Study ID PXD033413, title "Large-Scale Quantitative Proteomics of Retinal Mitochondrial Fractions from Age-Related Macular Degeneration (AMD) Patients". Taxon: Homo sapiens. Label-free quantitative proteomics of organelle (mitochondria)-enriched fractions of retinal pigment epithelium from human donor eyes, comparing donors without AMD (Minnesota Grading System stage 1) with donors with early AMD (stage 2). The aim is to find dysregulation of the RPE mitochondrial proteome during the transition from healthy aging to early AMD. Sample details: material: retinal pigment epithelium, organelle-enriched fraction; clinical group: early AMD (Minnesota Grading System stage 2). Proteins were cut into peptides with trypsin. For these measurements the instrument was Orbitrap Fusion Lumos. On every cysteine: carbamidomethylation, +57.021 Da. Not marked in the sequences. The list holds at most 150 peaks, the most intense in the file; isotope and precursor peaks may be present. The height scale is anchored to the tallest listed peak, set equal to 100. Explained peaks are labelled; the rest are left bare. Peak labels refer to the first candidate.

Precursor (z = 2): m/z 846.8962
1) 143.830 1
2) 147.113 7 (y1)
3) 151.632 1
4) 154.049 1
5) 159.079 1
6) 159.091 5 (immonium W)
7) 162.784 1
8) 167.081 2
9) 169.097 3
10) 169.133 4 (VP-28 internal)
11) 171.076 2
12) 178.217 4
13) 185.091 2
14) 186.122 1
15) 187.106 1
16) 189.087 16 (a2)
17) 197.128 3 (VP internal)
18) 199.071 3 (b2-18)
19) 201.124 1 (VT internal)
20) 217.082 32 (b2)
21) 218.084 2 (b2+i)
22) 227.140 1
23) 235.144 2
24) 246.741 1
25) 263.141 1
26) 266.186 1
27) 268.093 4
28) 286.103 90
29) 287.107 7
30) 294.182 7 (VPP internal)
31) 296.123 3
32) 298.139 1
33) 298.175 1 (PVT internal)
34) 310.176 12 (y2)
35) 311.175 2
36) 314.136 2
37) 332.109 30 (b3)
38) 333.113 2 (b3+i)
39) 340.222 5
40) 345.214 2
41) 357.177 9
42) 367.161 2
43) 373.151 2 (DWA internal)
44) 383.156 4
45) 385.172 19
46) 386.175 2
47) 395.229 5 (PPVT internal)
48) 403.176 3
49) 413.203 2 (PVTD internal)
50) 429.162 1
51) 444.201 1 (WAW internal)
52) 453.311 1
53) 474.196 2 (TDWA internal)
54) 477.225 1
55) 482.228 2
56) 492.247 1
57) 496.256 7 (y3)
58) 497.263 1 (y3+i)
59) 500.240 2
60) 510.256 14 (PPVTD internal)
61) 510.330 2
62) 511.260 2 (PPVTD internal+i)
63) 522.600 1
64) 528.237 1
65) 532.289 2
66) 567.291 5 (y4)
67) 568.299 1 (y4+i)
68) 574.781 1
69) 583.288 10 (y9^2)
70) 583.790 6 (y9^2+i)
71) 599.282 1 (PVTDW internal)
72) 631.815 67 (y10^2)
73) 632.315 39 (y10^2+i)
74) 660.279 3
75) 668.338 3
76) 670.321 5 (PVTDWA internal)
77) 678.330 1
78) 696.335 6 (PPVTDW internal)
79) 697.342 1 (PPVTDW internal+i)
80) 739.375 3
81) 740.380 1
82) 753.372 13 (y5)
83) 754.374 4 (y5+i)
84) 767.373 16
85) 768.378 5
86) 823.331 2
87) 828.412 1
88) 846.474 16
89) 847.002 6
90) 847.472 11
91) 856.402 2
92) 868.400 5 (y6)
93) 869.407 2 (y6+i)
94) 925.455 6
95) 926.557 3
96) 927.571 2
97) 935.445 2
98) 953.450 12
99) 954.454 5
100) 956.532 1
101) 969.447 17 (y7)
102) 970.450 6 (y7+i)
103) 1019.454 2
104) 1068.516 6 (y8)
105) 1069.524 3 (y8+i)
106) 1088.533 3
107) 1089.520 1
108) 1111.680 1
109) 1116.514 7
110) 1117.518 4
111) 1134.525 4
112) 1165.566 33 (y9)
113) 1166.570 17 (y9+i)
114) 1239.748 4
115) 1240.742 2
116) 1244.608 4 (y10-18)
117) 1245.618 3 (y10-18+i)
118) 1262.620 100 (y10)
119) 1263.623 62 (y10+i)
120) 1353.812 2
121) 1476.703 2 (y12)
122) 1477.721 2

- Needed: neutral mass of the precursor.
  By the relation M = (m/z − 1.00728) × 2, M is 1691.778 Da.

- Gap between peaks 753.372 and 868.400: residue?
  A residue mass of 115.027, that of aspartate (D), matches the observed gap of 115.028.

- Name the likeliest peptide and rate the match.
  - SES(+27.99)VPPVTDWAWYK - high

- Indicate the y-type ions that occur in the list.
  y1, y2, y3, y4, y5, y6, y7, y8, y9, y10 and y12.

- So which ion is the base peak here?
  Identity of m/z 1262.620: y10 - the last 10 residues (PPVTDWAWYK), charge 1+.

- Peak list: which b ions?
  b2 and b3.

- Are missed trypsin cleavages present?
  None were missed.